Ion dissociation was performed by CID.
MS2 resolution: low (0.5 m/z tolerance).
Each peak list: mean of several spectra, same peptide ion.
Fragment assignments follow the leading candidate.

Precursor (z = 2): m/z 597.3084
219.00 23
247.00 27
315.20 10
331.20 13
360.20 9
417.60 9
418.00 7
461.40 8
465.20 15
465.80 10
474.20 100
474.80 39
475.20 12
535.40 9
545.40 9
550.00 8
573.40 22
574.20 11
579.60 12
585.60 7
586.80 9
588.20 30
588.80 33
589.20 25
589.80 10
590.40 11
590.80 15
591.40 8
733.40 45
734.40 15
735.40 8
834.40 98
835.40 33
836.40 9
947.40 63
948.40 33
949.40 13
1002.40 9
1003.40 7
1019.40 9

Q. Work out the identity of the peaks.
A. 219.00 a2, 247.00 b2, 331.20 y3, 360.20 b3, 417.60 y7^2, 461.40 b4, 474.20 y8^2, 573.40 y5, 588.20 p-18^2, 733.40 y6, 734.40 y6 iso1, 834.40 y7, 835.40 y7 iso1, 947.40 y8, 948.40 y8 iso1, 1002.40 b9-17, 1003.40 b9-17 iso1, 1019.40 b9

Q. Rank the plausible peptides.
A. FVITC[Carbamidomethyl]NQGVR (99%)

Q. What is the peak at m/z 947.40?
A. m/z 947.40 is assigned as y8, that is, the last 8 residues (ITCNQGVR), charge 1+.

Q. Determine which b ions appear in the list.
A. b2, b3, b4 and b9.

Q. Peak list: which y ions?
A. y3, y5, y6, y7 and y8.